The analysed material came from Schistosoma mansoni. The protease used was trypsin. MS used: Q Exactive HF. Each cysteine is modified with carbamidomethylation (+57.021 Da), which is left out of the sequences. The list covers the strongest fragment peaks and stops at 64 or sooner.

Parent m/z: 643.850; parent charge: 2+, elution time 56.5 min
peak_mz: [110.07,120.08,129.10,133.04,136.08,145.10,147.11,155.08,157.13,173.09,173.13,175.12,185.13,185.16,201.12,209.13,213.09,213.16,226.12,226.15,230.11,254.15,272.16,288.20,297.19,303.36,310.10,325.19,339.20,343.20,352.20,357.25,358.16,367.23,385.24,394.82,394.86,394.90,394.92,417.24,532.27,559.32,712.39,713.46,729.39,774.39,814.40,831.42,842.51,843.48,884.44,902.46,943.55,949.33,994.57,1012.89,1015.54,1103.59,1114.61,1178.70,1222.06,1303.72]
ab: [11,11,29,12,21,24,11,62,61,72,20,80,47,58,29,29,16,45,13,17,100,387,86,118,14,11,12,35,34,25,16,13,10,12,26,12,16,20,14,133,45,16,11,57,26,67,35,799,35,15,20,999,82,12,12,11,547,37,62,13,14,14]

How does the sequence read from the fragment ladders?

Given a precursor m/z of 643.850 and a charge of 2+, the neutral mass equals 1285.685 Da.

y ions: C-terminus first, starting mass water plus a proton (19.018):
y1 175.12: +156.10 = R
y2 288.20: +113.08 = L/I
y3 417.24: +129.04 = E
y4 532.27: +115.03 = D
y6 774.39: +242.12 = a gap that fits E + L/I, or K + N, or N + Q (order open)
y7 831.42: +57.03 = G
y8 902.46: +71.04 = A
y9 1015.54: +113.08 = L/I
y10 1114.61: +99.07 = V
Mass difference, last y ion to MH+: 172.08 = a gap that fits A + T (order open)

b series (read from the N-terminus; start 1.007, a proton):
b2 173.09: +172.08 = a gap that fits A + T (order open)
b3 272.16: +99.07 = V
b4 385.24: +113.08 = L/I

Reading, N- to C-terminus: [gap 172.08]VLAG[gap 242.12]DELR (unresolved stretches are given as masses). L = Leu or Ile.

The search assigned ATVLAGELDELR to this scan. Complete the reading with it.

172.08 = AT (calculated 172.085)
242.12 = EL (calculated 242.127)
The peptide's calculated mass is 1285.688 Da.

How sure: firm
Peak identities:
m/z 902.46: y8
m/z 831.42: y7
m/z 1015.54: y9
m/z 254.15: b3-H2O
m/z 417.24: y3
m/z 288.20: y2
m/z 272.16: b3
m/z 175.12: y1
m/z 173.09: b2
m/z 774.39: y6
m/z 1114.61: y10
m/z 155.08: b2-H2O
m/z 157.13: internal LA-CO
m/z 185.16: internal VL-CO
m/z 185.13: internal LA
m/z 532.27: y4
m/z 213.16: internal VL
m/z 814.40: y7-NH3
m/z 201.12: internal TV
m/z 385.24: b4
m/z 145.10: a2
m/z 173.13: internal TV-CO
m/z 884.44: y8-H2O
m/z 357.25: a4
m/z 367.23: b4-H2O
m/z 358.16: internal ELD